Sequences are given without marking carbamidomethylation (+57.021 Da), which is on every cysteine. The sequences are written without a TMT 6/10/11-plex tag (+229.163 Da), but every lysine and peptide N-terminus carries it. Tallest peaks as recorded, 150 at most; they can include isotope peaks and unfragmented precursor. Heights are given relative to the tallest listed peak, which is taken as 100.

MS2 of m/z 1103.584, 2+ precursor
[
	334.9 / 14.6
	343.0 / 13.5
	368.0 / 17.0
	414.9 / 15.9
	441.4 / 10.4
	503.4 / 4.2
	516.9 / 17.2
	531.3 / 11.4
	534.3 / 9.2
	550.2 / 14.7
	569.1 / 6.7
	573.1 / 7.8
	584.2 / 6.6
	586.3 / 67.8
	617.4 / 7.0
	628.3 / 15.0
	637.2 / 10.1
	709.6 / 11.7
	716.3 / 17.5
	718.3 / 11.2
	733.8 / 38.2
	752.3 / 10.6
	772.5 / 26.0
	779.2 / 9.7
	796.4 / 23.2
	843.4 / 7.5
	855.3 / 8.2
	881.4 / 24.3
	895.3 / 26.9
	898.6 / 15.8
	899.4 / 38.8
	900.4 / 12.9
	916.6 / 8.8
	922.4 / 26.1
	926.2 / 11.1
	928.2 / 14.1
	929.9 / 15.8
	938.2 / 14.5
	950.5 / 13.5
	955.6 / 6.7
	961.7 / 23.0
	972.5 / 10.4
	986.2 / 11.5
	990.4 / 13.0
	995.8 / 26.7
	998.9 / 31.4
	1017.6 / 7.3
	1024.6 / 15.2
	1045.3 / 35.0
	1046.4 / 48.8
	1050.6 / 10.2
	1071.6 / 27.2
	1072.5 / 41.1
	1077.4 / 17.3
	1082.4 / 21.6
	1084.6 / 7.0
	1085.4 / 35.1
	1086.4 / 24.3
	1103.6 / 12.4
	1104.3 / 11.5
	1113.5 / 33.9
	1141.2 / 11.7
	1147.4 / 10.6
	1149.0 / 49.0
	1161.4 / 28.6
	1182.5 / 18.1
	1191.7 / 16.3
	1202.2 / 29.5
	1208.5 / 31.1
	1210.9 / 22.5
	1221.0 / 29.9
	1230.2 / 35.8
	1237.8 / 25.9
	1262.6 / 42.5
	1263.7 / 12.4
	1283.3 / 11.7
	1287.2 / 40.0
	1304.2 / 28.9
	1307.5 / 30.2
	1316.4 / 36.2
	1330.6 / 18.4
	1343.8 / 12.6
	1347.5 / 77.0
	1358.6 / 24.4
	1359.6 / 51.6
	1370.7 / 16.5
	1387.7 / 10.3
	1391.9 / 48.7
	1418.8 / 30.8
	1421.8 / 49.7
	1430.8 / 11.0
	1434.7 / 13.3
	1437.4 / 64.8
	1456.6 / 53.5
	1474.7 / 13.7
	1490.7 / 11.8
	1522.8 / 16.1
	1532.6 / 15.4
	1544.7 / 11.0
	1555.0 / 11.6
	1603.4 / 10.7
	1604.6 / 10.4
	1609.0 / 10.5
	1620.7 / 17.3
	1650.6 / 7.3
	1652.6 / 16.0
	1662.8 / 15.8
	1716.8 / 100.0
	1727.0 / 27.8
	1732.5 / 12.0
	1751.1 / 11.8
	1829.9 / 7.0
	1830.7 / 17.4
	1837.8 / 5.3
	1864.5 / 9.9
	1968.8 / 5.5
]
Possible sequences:
* IQDEQTTYVFFDNK - probable, 90%
Modifications: only the fixed ones; Chemical formula: C95[13C]8H154N20[15N]2O31; Share of listed intensity explained: 18%; Backbone bonds with an ion: 8 of 13; Protein: Junctional adhesion molecule C (JAM3, Q9BX67); Observed mass: 2205.153 Da; Stretches of unproven order: I1-D3, E4-Q5, T7-Y8, F11-D12
Ions assigned:
569.1: b3-NH3
586.3: b3
752.3: y4
843.4: b5
881.4: y5-H2O
899.4: y5
900.4: y5 13C
1017.6: a7
1208.5: b8
1262.6: y8
1263.7: y8 13C
1307.5: b9
1474.7: y10-NH3
1620.7: y11
1716.8: b12
1830.7: b13

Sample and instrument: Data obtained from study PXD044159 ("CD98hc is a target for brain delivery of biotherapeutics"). This one is from Homo sapiens. The proteins had been digested by trypsin. MS instrument: Orbitrap Fusion | fragmentation: CID. Fragments were measured at unit resolution, so match them within 0.5 m/z.